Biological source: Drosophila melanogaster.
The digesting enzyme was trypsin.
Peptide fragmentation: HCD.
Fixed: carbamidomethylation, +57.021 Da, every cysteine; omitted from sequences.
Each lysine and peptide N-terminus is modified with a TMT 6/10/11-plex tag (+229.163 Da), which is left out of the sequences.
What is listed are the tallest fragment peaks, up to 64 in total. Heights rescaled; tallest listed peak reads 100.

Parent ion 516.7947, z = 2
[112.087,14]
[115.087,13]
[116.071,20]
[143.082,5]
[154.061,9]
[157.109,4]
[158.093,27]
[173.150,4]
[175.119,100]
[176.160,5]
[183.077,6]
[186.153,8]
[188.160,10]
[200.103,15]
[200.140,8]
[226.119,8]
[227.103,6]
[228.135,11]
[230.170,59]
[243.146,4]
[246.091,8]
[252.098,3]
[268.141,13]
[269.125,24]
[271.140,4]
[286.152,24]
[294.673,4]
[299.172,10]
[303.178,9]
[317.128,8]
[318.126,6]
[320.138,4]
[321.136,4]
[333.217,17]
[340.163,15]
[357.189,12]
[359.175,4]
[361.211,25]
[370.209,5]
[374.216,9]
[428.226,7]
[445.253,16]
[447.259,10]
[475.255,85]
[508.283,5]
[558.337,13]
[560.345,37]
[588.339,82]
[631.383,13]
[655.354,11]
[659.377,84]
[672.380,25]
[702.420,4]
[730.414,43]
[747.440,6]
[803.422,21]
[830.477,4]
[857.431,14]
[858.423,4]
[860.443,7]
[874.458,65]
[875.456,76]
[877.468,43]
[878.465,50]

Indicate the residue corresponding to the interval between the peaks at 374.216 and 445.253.
Spacing 71.037 -> alanine (A), residue mass 71.037.

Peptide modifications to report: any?
The answer is no.

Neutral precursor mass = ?
1031.575 Da; that is (m/z − 1.00728) times 2.

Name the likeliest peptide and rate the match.
1) MNLAAQR, confident

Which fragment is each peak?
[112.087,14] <imm R-NH3>
[115.087,13] <AA-CO internal>
[116.071,20] <?>
[143.082,5] <AA internal>
[154.061,9] <?>
[157.109,4] <y1-H2O>
[158.093,27] <y1-NH3>
[173.150,4] <?>
[175.119,100] <y1>
[176.160,5] <?>
[183.077,6] <?>
[186.153,8] <?>
[188.160,10] <?>
[200.103,15] <AQ internal>
[200.140,8] <NL-CO internal>
[226.119,8] <?>
[227.103,6] <?>
[228.135,11] <NL internal>
[230.170,59] <cleaved tag>
[243.146,4] <?>
[246.091,8] <?>
[252.098,3] <?>
[268.141,13] <?>
[269.125,24] <?>
[271.140,4] <AAQ internal>
[286.152,24] <y2-NH3>
[294.673,4] <?>
[299.172,10] <NLA internal>
[303.178,9] <y2>
[317.128,8] <?>
[318.126,6] <?>
[320.138,4] <?>
[321.136,4] <?>
[333.217,17] <a1>
[340.163,15] <?>
[357.189,12] <y3-NH3>
[359.175,4] <?>
[361.211,25] <b1>
[370.209,5] <NLAA internal>
[374.216,9] <y3>
[428.226,7] <y4-NH3>
[445.253,16] <y4>
[447.259,10] <a2>
[475.255,85] <b2>
[508.283,5] <precursor-NH3^2>
[558.337,13] <y5>
[560.345,37] <a3>
[588.339,82] <b3>
[631.383,13] <a4>
[655.354,11] <y6-NH3>
[659.377,84] <b4>
[672.380,25] <y6>
[702.420,4] <a5>
[730.414,43] <b5>
[747.440,6] <?>
[803.422,21] <?>
[830.477,4] <?>
[857.431,14] <?>
[858.423,4] <?>
[860.443,7] <?>
[874.458,65] <?>
[875.456,76] <?>
[877.468,43] <?>
[878.465,50] <?>

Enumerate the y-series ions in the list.
y1, y2, y3, y4, y5 and y6.

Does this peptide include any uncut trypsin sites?
It has none.